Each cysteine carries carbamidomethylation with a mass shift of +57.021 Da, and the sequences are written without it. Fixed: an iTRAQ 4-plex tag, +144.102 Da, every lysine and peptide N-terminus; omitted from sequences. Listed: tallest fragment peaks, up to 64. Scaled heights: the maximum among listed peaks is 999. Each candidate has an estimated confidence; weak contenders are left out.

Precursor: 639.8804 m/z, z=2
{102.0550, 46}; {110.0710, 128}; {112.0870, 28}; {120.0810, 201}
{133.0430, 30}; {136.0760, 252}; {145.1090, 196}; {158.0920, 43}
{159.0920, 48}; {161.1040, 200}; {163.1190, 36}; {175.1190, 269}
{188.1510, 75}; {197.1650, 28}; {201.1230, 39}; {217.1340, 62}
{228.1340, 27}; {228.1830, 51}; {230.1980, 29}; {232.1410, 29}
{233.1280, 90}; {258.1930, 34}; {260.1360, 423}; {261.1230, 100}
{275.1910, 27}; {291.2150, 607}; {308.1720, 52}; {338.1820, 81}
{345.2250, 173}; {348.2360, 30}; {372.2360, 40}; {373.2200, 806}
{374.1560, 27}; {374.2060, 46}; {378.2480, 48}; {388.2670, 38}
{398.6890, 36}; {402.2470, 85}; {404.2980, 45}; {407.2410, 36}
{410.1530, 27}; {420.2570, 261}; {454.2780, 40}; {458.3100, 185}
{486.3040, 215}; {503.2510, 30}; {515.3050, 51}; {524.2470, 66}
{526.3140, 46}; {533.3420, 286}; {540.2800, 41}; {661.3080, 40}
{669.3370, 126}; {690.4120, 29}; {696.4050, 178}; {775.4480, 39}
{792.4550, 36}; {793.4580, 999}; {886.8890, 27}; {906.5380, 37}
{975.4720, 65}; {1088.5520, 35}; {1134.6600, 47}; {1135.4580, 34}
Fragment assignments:
m/z 102.0550: E immonium
m/z 136.0760: Y immonium
m/z 145.1090: tag ion
m/z 232.1410: a1
m/z 233.1280: internal-PY-CO
m/z 260.1360: b1
m/z 261.1230: internal-PY
m/z 291.2150: y1
m/z 345.2250: a2
m/z 373.2200: b2
m/z 374.2060: internal-IPY
m/z 402.2470: y2-H2O
m/z 420.2570: y2
m/z 458.3100: a3
m/z 486.3040: b3
m/z 503.2510: internal-PYLE
m/z 533.3420: y3
m/z 696.4050: y4
m/z 775.4480: y5-H2O
m/z 793.4580: y5
m/z 906.5380: y6
Assignment: DLIPYLEK
Probability correct: 0.99
PTMs: only the fixed ones
Molecular formula: C55[13C]6H99N11[15N]2O16
Calculated mass: 1277.7475 Da
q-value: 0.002
Protein match: U5 small nuclear ribonucleoprotein 200 kDa helicase (Snrnp200, Q6P4T2)
Location: 1596-1603
Protein's organism: Mus musculus

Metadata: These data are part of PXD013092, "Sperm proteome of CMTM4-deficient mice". Biological source: Mus musculus. Protease: trypsin. Analysis was carried out on Q Exactive.